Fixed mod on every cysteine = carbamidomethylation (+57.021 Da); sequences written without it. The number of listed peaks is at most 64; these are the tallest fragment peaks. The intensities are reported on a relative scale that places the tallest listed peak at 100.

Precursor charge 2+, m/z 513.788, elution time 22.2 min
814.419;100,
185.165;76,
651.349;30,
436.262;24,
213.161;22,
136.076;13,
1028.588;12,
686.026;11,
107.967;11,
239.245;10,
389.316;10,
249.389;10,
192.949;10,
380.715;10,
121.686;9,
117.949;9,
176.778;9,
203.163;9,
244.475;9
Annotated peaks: 436.26 (y4), 651.35 (y6), 814.42 (y7), 213.16 (b2), 185.17 (a2), 136.08 (imm. Y)
Putative peptide: VIYSQPSAR(+6.02) [moderate, 80%]

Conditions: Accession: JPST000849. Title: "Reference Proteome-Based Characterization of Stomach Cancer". Sample from Homo sapiens. Sample conditions: strain: SNU-5; material: cells; health: stomach cancer; fraction: fraction 7. Proteolytic enzyme: trypsin. These are HCD spectra acquired on Q Exactive.